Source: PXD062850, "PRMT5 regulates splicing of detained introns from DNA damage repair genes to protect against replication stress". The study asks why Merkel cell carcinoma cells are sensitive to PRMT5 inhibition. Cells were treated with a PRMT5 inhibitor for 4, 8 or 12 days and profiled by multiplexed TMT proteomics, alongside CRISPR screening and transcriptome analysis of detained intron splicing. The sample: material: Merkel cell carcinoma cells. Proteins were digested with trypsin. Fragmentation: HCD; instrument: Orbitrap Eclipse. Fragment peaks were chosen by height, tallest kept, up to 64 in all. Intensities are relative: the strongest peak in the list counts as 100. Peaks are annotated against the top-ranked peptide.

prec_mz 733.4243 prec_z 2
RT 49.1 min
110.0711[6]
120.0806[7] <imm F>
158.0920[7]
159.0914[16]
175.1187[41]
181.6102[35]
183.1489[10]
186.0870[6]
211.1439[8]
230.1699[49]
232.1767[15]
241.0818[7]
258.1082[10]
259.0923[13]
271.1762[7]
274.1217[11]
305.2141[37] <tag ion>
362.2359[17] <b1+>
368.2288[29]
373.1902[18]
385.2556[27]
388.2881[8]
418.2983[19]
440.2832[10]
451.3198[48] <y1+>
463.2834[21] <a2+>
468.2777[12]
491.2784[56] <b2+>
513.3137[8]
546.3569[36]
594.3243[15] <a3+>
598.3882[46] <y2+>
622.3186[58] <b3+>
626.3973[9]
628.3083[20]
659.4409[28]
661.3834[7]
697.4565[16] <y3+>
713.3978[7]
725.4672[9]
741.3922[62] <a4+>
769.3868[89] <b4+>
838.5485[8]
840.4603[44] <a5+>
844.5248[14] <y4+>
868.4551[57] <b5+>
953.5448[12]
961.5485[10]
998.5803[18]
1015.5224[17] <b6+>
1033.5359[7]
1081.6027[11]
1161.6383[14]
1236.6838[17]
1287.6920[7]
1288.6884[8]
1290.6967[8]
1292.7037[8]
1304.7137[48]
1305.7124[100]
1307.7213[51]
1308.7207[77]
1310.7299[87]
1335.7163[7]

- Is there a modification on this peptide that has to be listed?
  Yes, as follows: a TMTpro tag on the N-terminus and a TMTpro tag on K7.

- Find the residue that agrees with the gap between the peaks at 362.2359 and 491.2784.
  A gap of 129.0425 fits glutamate (E), residue mass 129.0426.

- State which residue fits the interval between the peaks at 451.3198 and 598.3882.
  The gap amounts to 147.0684; the matching residue is phenylalanine (F) at residue mass 147.0684.

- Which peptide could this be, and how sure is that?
  1. (+304.21)-GEMFVFK(+304.21), probability 95%

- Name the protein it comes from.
  Matrix metalloproteinase-14 (MMP14, P50281), residues 331 to 337; the same sequence is also encoded elsewhere (other genes: 2).

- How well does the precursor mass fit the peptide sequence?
  Referenced to the computed m/z of 733.4221, the error is +3.0 ppm.

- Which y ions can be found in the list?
  y1, y2, y3 and y4.

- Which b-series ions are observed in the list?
  b1, b2, b3, b4, b5 and b6.